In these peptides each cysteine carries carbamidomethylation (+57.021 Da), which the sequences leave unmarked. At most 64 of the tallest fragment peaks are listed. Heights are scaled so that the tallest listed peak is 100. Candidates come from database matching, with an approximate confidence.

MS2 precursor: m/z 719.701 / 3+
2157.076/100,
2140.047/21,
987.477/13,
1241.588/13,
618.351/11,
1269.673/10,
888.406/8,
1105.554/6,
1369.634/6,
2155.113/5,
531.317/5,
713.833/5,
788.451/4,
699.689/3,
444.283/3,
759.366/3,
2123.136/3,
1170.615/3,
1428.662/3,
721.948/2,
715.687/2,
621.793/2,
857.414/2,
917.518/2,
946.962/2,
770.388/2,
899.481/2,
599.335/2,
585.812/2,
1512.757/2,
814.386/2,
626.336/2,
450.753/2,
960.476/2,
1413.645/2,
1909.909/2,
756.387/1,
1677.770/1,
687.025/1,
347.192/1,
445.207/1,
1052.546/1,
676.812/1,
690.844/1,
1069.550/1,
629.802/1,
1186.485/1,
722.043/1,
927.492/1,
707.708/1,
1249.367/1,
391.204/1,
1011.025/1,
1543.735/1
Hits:
- HKVYACEVTH[+15.9949]QGLSSPVTK (prob. 90%)
PTMs: oxidation on H10 | Monoisotopic mass: 2156.0684 Da | Bonds covered: 12 of 18 | Precursor neutral mass: 2156.081 Da
Identified fragments: y4 444.283, y5 531.317, y6 618.351, y8 788.451, y10 1069.550, y11 1170.615, y11^2 585.812, y12 1269.673, b5 599.335, b6 759.366, b7 888.406, b8 987.477, b10 1241.588, b11 1369.634, b12^2 713.833, b15^2 857.414, b17 1909.909, y9-NH3 899.481, y10-NH3 1052.546, y12-H2O^2 626.336, b11-NH3^2 676.812, b17-NH3^2 946.962, prec 2157.076

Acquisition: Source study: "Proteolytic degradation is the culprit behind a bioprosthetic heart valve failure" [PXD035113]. Sample: Homo sapiens. Proteins were cut into peptides with trypsin. The mass spectrometer used for acquisition was maXis.